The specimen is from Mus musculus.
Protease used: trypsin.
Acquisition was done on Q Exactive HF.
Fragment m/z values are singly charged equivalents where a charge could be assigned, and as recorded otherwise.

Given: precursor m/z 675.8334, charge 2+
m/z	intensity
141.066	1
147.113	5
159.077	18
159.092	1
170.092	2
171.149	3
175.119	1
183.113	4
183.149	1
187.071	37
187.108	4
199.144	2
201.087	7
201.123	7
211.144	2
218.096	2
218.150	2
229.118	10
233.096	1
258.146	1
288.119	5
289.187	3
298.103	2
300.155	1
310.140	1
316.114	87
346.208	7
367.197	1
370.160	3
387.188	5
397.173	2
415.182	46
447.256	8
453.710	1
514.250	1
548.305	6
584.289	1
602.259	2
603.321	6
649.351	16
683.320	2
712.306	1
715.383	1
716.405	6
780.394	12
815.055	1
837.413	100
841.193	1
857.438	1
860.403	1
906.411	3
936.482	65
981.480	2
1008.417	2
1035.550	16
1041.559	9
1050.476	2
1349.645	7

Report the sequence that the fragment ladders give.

Taking the precursor at m/z 675.8334 with its charge of 2+, we get a neutral mass of 1349.652 Da.

Series: y; read from: C-terminus; start: water plus a proton (19.018):
y1 147.113: +128.095 = K
y2 218.150: +71.037 = A
y3 289.187: +71.037 = A
y4 346.208: +57.021 = G
y5 447.256: +101.048 = T
y6 548.305: +101.049 = T
y7 649.351: +101.046 = T
y8 780.394: +131.043 = M
y9 837.413: +57.019 = G
y10 936.482: +99.069 = V
y11 1035.550: +99.068 = V
Taking the last y ion from MH+ leaves 315.11 = a gap that could be E + W

b series, N-terminal residue first, counted from a proton (1.007):
b 187.071: +186.064 = a gap that could be W, or A + D, or E + G
b 316.114: +129.043 = E
b 415.182: +99.068 = V
b 514.250: +99.068 = V

The steps fix {186.064}EVVGMTTTGAAK, where a mass stands for residues that they leave open.

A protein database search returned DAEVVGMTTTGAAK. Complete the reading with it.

186.064 Da is DA, whose residues add up to 186.064.
The whole peptide comes to 1349.650 Da, against 1349.652 measured.

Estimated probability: 0.99
Interpreted peaks: 147.113 -> y1, 159.077 -> a2, 171.149 -> int VV-CO, 187.071 -> b2, 199.144 -> int VV, 201.087 -> int AE, 201.123 -> y2-NH3, 218.150 -> y2, 229.118 -> int EV, 233.096 -> int MT, 288.119 -> a3, 289.187 -> y3, 298.103 -> b3-H2O, 300.155 -> int AEV, 316.114 -> b3, 346.208 -> y4, 387.188 -> a4, 397.173 -> b4-H2O, 415.182 -> b4, 447.256 -> y5, 514.250 -> b5, 548.305 -> y6, 649.351 -> y7, 780.394 -> y8, 837.413 -> y9, 936.482 -> y10, 1035.550 -> y11